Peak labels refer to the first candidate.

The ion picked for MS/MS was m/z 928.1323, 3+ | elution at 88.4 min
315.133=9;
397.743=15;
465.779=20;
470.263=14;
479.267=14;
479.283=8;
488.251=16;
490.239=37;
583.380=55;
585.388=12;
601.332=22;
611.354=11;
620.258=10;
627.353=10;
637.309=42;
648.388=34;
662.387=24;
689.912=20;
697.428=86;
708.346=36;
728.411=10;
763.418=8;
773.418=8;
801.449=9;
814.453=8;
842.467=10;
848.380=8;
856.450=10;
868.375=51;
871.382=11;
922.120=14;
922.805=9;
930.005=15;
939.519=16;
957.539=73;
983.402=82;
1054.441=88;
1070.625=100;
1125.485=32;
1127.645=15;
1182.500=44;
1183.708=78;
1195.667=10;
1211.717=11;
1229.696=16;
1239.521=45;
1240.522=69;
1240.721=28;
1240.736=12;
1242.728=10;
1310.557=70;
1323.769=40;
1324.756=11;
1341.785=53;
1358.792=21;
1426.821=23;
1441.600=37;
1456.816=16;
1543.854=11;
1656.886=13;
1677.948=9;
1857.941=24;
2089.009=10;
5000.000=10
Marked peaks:
397.743: b7^2
470.263: b8-18^2
488.251: internal INPY
490.239: y3
583.380: b5
620.258: y11^2
637.309: y4
662.387: b12-18^2
697.428: b6
708.346: y5
763.418: b14-18^2
856.450: b17-17^2
868.375: y6
922.120: p-18^3
957.539: b8
983.402: y7
1054.441: y8
1070.625: b9
1125.485: y9
1182.500: y10
1183.708: b10
1239.521: y11
1240.522: y11+i
1240.736: b11
1310.557: y12
1323.769: b12-18
1324.756: b12-17
1341.785: b12
1441.600: y13
1543.854: b14
Peptide call: KVIEINPYLLGTMAGGAADC[Carbamidomethyl]AFWER
Chance of being right: 99%
Mods: carbamidomethylation on C20; Calculated mass: 2781.3618 Da; Intensity explained: 73%; Bond coverage: 18 of 24; Observed mass: 2781.375 Da

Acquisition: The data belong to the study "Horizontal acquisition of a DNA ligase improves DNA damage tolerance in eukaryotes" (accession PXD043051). The sample was prepared from Adineta vaga. Digestion was done with trypsin. Measured on timsTOF Pro.